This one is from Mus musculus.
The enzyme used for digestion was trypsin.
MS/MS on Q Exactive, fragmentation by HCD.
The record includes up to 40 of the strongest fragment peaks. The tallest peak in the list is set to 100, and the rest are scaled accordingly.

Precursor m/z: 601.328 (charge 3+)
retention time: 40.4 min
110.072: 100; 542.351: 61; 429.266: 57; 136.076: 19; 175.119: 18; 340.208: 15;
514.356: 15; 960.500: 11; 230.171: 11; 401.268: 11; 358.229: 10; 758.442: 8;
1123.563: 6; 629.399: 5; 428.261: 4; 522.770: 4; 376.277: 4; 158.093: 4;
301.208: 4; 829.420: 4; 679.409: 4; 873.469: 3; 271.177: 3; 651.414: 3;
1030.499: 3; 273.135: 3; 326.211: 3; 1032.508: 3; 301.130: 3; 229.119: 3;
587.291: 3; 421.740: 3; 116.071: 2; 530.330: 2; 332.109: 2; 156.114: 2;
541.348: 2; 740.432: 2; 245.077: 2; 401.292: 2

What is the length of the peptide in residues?
It has 14 residues.

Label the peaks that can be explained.
| m/z | ion |
|---|---|
| 175.119 | y1 |
| 401.292 | y3 |
| 530.330 | y4 |
| 629.399 | y5 |
| 758.442 | y6 |
| 873.469 | y7 |
| 960.500 | y8 |
| 1123.563 | y9 |
| 301.208 | b1 |
| 358.229 | b2 |
| 429.266 | b3 |
| 542.351 | b4 |
| 679.409 | b5 |
| 340.208 | b5(2+) |
| 421.740 | b6(2+) |
| 522.770 | b8(2+) |
| 587.291 | b9(2+) |
| 158.093 | y1-NH3 |
| 271.177 | y2-NH3 |
| 740.432 | y6-H2O |
| 401.268 | a3 |
| 514.356 | a4 |
| 651.414 | a5 |
| 229.119 | EV internal |
| 245.077 | DE internal |
| 273.135 | HY-CO internal |
| 301.130 | HY internal |
| 332.109 | SDE internal |
| 110.072 | imm. H |
| 136.076 | imm. Y |
| 230.171 | tag ion |

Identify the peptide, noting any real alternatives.
[TMT6plex]-AGALHYSDEVEIIR (99%)

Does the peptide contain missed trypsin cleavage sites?
No missed sites.